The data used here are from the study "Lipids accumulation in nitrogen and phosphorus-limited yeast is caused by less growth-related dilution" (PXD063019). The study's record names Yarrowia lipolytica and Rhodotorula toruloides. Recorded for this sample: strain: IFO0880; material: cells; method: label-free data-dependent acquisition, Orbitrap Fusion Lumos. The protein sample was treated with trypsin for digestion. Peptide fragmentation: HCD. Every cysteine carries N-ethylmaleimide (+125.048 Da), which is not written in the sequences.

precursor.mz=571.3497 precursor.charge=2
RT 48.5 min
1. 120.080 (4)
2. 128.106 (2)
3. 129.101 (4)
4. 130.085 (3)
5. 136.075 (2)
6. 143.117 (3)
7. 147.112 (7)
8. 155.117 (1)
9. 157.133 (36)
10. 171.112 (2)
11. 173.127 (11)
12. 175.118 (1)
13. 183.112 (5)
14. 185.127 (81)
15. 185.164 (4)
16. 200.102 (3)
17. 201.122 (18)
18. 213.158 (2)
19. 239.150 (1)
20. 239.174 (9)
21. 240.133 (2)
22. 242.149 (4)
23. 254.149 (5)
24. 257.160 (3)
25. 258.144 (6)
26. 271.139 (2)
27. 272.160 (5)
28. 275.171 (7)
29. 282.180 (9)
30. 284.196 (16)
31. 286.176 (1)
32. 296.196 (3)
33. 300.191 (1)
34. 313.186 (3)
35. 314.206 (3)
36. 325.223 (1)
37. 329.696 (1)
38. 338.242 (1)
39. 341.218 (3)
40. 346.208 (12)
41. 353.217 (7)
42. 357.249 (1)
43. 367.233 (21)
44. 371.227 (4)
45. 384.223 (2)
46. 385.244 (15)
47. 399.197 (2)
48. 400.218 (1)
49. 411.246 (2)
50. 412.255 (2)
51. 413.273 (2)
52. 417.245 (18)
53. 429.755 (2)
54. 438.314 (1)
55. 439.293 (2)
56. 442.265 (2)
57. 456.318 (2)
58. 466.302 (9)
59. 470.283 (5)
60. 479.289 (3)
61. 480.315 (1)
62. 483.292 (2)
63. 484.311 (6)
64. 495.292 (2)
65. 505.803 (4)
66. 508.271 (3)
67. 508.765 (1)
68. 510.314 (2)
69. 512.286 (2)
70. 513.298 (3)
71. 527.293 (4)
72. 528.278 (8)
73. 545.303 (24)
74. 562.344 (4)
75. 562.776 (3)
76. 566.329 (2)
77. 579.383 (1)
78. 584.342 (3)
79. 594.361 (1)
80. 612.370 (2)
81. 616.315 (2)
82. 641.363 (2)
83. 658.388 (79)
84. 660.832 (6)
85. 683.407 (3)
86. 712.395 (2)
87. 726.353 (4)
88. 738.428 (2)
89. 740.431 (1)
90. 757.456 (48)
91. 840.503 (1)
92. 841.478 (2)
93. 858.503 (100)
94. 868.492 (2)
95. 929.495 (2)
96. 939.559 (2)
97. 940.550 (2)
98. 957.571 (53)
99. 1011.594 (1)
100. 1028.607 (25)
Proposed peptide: IAVTVIQAAQK
Confidence: 0.99
Modifications: none; Theoretical neutral mass: 1140.6867 Da; Precursor error: -1.6 ppm; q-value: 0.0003; Measured neutral mass: 1140.685 Da; Stretches of unproven order: none
Fragment matches: 858.503 y8; 185.127 b2; 658.388 y6; 957.571 y9; 757.456 y7; 157.133 a2; 1028.607 y10; 545.303 y5; 367.233 b4-H2O; 201.122 int. VT; 417.245 y4; 284.196 b3; 385.244 b4; 346.208 y3; 173.127 int. VT-CO; 466.302 b5-H2O; 282.180 int. VTV-H2O; 528.278 y5-NH3; 147.112 y1; 275.171 y2; 484.311 b5; 258.144 y2-NH3; 254.149 int. AVT-H2O; 183.112 int. VT-H2O; 272.160 int. AVT; 470.283 y9-H2O^2; 242.149 int. IQ; 562.344 parent-H2O^2; 129.101 y1-H2O; 371.227 int. AVTV; 505.803 y10-H2O^2; 185.164 int. VI-CO; 143.117 int. AV-CO; 257.160 y2-H2O; 296.196 int. TVI-H2O; 313.186 int. IQA; 200.102 int. QA; 479.289 y9^2; 130.085 y1-NH3; 341.218 int. VIQ; 314.206 int. TVI; 213.158 int. VI; 271.139 int. QAA; 641.363 y6-NH3; 939.559 y9-H2O; 940.550 y9-NH3; 841.478 y8-NH3; 456.318 a5; 399.197 int. QAAQ; 171.112 int. AV; 384.223 int. IQAA; 429.755 y8^2; 442.265 int. TVIQ; 412.255 int. VIQA; 413.273 int. VTVI; 579.383 b6-H2O; 740.431 y7-NH3; 357.249 a4; 329.696 y6^2; 400.218 y4-NH3; 300.191 int. VTV